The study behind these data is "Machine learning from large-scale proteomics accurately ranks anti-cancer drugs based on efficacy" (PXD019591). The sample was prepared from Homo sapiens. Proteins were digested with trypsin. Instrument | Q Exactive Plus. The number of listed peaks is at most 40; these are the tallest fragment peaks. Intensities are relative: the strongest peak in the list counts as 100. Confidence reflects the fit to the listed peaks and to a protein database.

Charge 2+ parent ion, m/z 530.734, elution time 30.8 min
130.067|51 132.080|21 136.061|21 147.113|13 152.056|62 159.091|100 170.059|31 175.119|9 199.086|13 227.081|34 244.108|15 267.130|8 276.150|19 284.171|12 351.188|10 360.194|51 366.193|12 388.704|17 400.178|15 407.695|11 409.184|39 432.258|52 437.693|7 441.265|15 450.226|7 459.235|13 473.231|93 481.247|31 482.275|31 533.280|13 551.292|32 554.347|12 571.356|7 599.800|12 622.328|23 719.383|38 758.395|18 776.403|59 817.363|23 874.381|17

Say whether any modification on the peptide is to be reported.
Yes, report phosphorylation on S5.

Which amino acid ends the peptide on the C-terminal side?
Lysine, K.

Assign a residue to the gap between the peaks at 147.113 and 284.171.
Delta = 137.058; match: histidine (H) (residue mass 137.059).

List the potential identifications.
  WGPAS(ph)PTHK (98%)

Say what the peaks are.
147.113 = y1, 284.171 = y2, 482.275 = y4, 817.363 = y7, 409.184 = y7++, 874.381 = y8, 437.693 = y8++, 244.108 = b2, 551.292 = y5-H3PO4, 276.150 = y5-H3PO4++, 622.328 = y6-H3PO4, 719.383 = y7-H3PO4, 360.194 = y7-H3PO4++, 400.178 = y7-H2O++, 776.403 = y8-H3PO4, 388.704 = y8-H3PO4++, 159.091 = immonium W